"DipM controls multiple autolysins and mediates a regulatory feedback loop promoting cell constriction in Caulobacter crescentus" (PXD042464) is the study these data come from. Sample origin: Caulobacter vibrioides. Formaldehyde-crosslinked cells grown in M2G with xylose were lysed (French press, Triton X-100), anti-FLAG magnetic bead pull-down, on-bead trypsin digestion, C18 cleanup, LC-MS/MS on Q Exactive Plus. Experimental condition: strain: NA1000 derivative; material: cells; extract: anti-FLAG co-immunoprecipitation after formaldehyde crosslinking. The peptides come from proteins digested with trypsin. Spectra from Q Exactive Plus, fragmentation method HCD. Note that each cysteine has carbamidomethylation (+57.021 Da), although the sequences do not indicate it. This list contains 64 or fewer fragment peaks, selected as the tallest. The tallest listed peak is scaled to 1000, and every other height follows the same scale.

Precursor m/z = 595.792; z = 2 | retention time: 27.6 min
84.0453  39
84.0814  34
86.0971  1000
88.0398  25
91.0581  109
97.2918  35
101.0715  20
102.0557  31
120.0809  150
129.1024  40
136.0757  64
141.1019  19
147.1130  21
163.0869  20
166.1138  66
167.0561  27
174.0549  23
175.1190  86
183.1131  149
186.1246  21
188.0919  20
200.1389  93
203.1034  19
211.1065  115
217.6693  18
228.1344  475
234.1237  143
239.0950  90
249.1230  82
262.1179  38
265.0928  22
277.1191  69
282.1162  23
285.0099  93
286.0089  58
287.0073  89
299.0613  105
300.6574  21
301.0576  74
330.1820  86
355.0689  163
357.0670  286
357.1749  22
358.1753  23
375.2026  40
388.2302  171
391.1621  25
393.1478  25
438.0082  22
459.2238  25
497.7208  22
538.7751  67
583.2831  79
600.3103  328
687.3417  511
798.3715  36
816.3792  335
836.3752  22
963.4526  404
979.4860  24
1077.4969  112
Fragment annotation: E-18 immonium at 84.05; L/I immonium at 86.10; D immonium at 88.04; E immonium at 102.06; F immonium at 120.08; y1 at 175.12; a2 at 200.14; b2-17 at 211.11; b2 at 228.13; internal-NF-28 at 234.12; internal-FE-28 at 249.12; internal-NF at 262.12; internal-FE at 277.12; y5^2+ at 300.66; b3-17 at 358.18; b3 at 375.20; y3 at 388.23; internal-NFE at 391.16; y5-17 at 583.28; y5 at 600.31; y6 at 687.34; y7-18 at 798.37; y7 at 816.38; y8 at 963.45; y9 at 1077.50
Proposed sequence: INFESPDNVR
Certainty: high, 99%
Mods: none | Elemental formula: C51H79N15O18 | Matched intensity: 69% | Bonds covered: 7 of 9 | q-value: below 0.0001 | From protein: Transcription termination factor Rho (rho, A0A0H3CG88) | Location: 178-187 | Residues the ladder does not order: P6-D7, N8-V9